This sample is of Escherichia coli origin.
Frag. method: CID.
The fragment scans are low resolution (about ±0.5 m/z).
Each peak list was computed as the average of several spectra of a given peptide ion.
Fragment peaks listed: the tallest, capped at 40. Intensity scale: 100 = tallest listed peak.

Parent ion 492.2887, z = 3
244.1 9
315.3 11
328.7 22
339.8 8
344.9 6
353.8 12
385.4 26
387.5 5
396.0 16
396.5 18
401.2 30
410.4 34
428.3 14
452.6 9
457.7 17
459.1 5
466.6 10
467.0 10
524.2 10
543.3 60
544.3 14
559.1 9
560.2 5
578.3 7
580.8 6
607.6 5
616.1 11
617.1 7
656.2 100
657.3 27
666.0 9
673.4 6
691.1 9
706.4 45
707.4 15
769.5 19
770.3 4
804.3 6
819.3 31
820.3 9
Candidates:
* LKSETFILDLAPK | 99%
Formula: C69H115N15O20
Residues whose order the peaks leave open: L1-T5, P12-K13
Explained peaks: 244.1 is y(2); 315.3 is y(3); 328.7 is y(6)^2+; 344.9 is b(6)-H2O^2+; 353.8 is b(6)^2+; 385.4 is y(7)^2+; 401.2 is b(7)-H2O^2+; 410.4 is b(7)^2+; 428.3 is y(4); 459.1 is y(8)^2+; 467.0 is b(8)^2+; 524.2 is b(9)^2+; 543.3 is y(5); 544.3 is y(5) 13C; 580.8 is b(10)^2+; 656.2 is y(6) or b(12)-H2O^2+; 706.4 is b(6); 707.4 is b(6) 13C; 769.5 is y(7)